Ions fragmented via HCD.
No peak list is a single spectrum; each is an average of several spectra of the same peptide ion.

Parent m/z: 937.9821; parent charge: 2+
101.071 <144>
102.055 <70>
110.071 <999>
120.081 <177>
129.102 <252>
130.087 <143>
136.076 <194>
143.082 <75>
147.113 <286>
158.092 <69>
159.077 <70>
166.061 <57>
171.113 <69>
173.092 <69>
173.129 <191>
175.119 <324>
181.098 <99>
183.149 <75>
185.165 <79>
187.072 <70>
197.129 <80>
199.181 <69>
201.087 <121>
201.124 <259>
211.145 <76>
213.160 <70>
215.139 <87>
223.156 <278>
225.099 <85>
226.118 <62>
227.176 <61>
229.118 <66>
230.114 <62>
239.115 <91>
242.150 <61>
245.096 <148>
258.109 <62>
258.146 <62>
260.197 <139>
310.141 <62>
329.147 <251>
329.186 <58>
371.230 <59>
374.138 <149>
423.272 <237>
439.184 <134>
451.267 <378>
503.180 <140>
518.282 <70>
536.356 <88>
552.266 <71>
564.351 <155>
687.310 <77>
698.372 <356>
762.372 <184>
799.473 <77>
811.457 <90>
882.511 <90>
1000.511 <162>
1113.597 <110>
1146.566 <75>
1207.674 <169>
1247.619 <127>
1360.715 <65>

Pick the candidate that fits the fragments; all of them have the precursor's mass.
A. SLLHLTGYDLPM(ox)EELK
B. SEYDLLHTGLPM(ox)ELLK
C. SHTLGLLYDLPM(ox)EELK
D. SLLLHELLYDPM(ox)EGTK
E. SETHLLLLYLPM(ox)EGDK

A fits best. How many b and y ions match? 9 for A, 3 for B, 7 for C, 3 for D and 1 for E.

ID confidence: 0.99
Annotated peaks: 147.113 y1, 260.197 y2, 518.282 y4, 762.372 y6, 201.124 b2, 451.267 b4, 564.351 b5, 1000.511 b9, 1113.597 b10, 129.102 y1-H2O, 130.087 y1-NH3, 371.230 y3-H2O, 698.372 y6-CH4SO, 811.457 y7-CH4SO, 1146.566 y10-CH4SO, 1247.619 y11-CH4SO, 1360.715 y12-CH4SO, 173.129 a2, 423.272 a4, 536.356 a5, 374.138 int PM(ox)E, 503.180 int PM(ox)EE, 102.055 Imm-E, 110.071 Imm-H, 136.076 Imm-Y